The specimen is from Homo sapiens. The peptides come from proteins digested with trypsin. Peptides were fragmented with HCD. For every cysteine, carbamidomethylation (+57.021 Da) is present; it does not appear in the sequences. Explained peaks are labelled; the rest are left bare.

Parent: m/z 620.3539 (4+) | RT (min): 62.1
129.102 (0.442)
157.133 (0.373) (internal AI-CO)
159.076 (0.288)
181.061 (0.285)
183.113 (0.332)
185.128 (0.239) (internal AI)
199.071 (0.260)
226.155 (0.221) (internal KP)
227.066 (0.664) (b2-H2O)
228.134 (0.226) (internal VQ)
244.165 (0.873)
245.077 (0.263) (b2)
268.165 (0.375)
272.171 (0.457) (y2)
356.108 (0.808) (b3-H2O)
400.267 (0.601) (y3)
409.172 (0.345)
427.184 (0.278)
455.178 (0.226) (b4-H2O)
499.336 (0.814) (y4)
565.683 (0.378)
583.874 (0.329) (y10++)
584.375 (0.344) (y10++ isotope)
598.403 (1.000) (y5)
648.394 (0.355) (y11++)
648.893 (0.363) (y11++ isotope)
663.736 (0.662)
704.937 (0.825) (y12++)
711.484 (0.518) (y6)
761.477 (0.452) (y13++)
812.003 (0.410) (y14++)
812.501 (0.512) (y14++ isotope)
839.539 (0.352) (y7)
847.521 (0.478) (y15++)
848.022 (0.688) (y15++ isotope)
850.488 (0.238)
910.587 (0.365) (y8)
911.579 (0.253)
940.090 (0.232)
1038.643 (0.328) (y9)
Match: EDEVQAIATLIEKQAQIVVKPR (0.99)
Mods: none | Theoretical neutral mass: 2477.3853 Da | Intensity explained: 70% | Cleavages seen: 15 of 21 | Protein's organism: Homo sapiens | Observed mass: 2477.386 Da